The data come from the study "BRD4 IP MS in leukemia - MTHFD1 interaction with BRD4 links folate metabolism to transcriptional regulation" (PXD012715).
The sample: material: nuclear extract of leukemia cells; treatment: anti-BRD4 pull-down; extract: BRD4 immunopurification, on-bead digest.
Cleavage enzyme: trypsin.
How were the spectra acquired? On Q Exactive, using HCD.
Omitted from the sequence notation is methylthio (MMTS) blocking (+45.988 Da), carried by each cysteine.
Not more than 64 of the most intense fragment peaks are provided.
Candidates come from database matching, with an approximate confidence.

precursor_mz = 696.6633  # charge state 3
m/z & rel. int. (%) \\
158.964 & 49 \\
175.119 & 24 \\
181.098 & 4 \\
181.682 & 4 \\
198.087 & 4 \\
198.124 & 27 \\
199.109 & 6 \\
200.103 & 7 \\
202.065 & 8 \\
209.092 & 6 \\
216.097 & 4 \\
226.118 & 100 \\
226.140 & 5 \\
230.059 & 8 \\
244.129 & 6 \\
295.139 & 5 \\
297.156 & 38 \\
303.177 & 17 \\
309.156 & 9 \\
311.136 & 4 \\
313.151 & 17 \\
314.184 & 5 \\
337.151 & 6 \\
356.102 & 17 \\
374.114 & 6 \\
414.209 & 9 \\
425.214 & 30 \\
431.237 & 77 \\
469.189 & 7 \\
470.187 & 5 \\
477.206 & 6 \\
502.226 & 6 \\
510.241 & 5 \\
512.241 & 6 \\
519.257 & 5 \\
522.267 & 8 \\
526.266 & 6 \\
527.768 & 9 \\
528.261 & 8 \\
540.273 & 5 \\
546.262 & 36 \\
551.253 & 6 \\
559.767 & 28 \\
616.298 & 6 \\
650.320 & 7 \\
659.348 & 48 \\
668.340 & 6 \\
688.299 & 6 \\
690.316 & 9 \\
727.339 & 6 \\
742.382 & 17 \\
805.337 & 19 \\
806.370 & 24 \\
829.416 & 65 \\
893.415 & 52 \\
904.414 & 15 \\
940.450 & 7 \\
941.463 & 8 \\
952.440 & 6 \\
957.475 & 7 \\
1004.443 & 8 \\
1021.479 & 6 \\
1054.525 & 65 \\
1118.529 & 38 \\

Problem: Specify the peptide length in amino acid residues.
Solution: It contains 19 residues.

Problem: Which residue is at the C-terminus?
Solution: Arginine [R].

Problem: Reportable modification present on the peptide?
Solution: Yes, it carries oxidation on M14.

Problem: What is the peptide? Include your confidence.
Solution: AATPQAQSSQPQSM(+15.99)LDQQR [very high, 99%]

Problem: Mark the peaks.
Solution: 175.119 = y1; 181.098 = int(TP-18); 198.087 = int(QS-18); 199.109 = int(TP); 200.103 = int(QA); 216.097 = int(QS); 226.118 = b3-18; 244.129 = b3; 295.139 = int(SQP-18); 297.156 = int(PQA); 303.177 = y2; 313.151 = int(SQP); 414.209 = y3-17; 425.214 = int(PQAQ); 431.237 = y3; 522.267 = b6-18; 527.768 = y9-64^2+; 528.261 = y4-18; 540.273 = b6; 546.262 = y4; 551.253 = y9-17^2+; 559.767 = y9^2+; 650.320 = b7-18; 659.348 = y5; 668.340 = b7; 688.299 = int(PQSM(+15.99)LD); 742.382 = y6-64; 829.416 = y7-64; 893.415 = y7; 952.440 = b10-18; 957.475 = y8-64; 1004.443 = y8-17; 1021.479 = y8; 1054.525 = y9-64; 1118.529 = y9

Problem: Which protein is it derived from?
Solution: Bromodomain-containing protein 4 (BRD4, O60885), residues 1307 to 1325.

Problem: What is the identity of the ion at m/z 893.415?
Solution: m/z 893.415 is assigned as y7, that is, the last 7 residues (SMLDQQR), charge 1+.